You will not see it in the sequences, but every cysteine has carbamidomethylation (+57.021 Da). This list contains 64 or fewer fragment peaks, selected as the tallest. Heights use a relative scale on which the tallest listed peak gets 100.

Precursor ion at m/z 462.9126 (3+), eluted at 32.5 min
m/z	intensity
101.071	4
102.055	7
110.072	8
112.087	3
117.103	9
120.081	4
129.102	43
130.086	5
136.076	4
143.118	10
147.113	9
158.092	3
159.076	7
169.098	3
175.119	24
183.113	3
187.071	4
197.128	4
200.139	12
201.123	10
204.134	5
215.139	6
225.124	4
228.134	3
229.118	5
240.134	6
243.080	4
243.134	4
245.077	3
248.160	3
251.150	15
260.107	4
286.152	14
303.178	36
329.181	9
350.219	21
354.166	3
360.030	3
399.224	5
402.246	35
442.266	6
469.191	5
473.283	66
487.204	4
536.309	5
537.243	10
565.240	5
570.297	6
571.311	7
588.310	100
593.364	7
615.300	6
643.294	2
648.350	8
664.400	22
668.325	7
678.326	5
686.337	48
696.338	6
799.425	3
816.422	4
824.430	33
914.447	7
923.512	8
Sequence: AKELEDIDAVQR [0.98]
Elemental formula: C58H99N17O22; Monoisotopic mass: 1385.7151 Da; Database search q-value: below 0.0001; Residues whose order the peaks leave open: A1-K2
Assigned peaks: 101.071 [Q immonium] | 102.055 [E immonium] | 112.087 [R-NH3 immonium] | 158.092 [y1-NH3+] | 159.076 [int(DA-CO)] | 175.119 [y1+] | 183.113 [b2-NH3+] | 187.071 [int(DA)] | 200.139 [b2+] | 201.123 [int(DI-CO)] | 215.139 [int(EL-CO)] | 225.124 [int(EL-H2O)] | 228.134 [int(VQ)] | 229.118 [int(DI)] | 243.134 [int(EL)] | 245.077 [int(ED)] | 303.178 [y2+] | 329.181 [b3+] | 399.224 [int(IDAV)] | 402.246 [y3+] | 442.266 [b4+] | 473.283 [y4+] | 487.204 [int(ELED)] | 570.297 [y5-H2O+] | 571.311 [b5+] | 588.310 [y5+] | 668.325 [b6-H2O+] | 686.337 [b6+] | 799.425 [b7+] | 816.422 [y7+] | 914.447 [b8+]

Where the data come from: Species of origin: Schistosoma mansoni. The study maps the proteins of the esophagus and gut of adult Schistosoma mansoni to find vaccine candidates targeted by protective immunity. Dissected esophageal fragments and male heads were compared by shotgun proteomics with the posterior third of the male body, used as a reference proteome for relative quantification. The protease here was trypsin.